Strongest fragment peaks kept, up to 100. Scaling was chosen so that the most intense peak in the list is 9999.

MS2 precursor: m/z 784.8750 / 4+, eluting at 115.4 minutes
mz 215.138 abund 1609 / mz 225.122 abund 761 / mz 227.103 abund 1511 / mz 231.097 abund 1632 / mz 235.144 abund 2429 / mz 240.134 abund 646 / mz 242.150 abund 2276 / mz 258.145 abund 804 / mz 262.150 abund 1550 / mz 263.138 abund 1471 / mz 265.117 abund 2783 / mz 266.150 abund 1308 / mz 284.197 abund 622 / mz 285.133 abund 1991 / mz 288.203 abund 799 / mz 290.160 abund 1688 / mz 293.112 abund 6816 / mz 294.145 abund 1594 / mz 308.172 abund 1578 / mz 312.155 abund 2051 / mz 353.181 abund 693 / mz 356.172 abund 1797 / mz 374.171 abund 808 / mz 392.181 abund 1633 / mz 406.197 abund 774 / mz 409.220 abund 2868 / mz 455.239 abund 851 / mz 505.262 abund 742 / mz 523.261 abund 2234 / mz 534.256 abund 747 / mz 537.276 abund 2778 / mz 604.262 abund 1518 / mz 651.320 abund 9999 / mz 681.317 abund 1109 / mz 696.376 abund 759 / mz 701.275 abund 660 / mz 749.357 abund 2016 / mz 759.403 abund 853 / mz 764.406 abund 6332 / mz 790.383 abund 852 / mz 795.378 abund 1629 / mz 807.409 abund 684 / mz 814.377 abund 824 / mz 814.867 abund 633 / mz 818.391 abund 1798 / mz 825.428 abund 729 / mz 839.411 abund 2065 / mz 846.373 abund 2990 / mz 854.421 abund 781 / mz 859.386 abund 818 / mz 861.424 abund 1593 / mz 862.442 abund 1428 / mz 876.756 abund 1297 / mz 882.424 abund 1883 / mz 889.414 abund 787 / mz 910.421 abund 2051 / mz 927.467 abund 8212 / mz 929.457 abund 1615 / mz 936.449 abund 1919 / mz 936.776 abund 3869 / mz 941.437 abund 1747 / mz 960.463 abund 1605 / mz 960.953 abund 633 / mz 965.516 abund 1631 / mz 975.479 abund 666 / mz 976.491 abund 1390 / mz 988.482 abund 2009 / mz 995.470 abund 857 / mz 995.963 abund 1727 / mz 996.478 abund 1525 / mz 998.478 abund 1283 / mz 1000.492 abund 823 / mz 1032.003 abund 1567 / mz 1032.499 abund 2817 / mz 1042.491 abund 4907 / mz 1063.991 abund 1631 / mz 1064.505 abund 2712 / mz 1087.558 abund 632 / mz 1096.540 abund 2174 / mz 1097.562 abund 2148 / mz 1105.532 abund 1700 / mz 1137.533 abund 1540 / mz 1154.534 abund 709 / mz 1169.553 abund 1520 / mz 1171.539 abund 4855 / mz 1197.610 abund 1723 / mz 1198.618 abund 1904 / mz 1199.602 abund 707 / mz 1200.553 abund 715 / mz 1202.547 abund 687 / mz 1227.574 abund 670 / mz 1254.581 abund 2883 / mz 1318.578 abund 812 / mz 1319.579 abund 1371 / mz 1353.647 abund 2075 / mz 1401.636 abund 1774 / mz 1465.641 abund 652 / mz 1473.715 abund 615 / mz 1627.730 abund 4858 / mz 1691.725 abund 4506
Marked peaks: b2 231.097 | y2 262.150 | internal-HAV 308.172 | b3-18 312.155 | internal-FHA 356.172 | internal-PEF 374.171 | internal-VYE 392.181 | internal-YEI 406.197 | y3 409.220 | y7-18^2 455.239 | internal-VYEI 505.262 | internal-YEIQ 534.256 | y4 537.276 | b5-18 604.262 | y5 651.320 | y6 764.406 | y13-64^2 814.377 | y13^2 846.373 | y14^2 910.421 | y7 927.467 | y22^3 936.449 | y22^3 isotope 936.776 | y16^2 995.470 | y16^2 isotope 995.963 | y17-64^2 1032.003 | y17-64^2 isotope 1032.499 | y8 1042.491 | y17^2 1063.991 | y18-64^2 1105.532 | y18^2 1137.533 | y9 1171.539 | b10-18 1200.553 | y10-64 1254.581 | y10 1318.578 | y11-64 1401.636 | y11 1465.641 | y13-64 1627.730 | y13 1691.725
Peptide call: ETVYEIQFHAVKPEFM(+15.99)EDYLNQFSR - very strong, 99%
Chemical formula: C143H206N34O44S
Monoisotopic mass: 3135.4648 Da
Bonds covered: 17 of 24
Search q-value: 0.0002

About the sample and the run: Sample species: Mytilus edulis. The protease used was trypsin. These spectra were measured on Q Exactive.